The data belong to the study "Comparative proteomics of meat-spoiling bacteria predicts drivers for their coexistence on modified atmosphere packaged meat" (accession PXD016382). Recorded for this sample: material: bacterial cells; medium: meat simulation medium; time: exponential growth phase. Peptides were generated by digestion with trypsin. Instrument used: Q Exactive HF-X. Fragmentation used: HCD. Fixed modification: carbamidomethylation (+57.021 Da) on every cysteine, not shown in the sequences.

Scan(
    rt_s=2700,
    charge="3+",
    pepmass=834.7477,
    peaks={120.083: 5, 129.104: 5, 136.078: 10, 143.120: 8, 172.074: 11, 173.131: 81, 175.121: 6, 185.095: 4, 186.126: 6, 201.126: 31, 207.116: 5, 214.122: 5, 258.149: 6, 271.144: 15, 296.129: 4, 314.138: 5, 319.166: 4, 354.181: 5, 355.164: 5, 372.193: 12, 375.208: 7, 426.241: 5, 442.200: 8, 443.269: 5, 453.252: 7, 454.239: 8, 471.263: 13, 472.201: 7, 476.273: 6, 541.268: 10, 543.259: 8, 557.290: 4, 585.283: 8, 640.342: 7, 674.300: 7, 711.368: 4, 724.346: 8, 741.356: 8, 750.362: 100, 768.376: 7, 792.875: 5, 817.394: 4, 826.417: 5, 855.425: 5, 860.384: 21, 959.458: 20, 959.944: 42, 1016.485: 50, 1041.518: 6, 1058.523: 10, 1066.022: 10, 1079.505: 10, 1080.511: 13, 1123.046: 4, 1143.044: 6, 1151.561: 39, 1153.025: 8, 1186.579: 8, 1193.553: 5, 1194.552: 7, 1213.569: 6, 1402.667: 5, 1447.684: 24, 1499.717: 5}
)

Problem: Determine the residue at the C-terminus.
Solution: It is arginine (R).

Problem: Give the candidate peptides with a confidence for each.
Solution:
1. TVGNVIGNYHPHGDSSVYEAMVR | near certain, 99%

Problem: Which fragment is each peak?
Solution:
136.078 → immonium Y
172.074 → GN internal
173.131 → a2
175.121 → y1
186.126 → NV-28 internal
201.126 → b2
214.122 → NV internal
258.149 → b3
271.144 → VGN internal
354.181 → b4-18
355.164 → b4-17
372.193 → b4
443.269 → a5
453.252 → b5-18
454.239 → b5-17
471.263 → b5
472.201 → GNYH internal
476.273 → y4
724.346 → y13^2
768.376 → y6
792.875 → y14^2
959.944 → y17^2
1016.485 → y18^2
1041.518 → y9
1066.022 → y19^2
1123.046 → y20^2
1143.044 → y21-17^2
1151.561 → y21^2
1213.569 → y11
1447.684 → y13
Probable co-eluting peptide: GLPSEQVVWMSHGDK, charge 2, m/z 835.42; its peaks: y3 319.166, y5 543.259, y6 674.300, y7 860.384, y8 959.458, y9 1058.523, y10 1186.579, y12 1402.667, y13 1499.717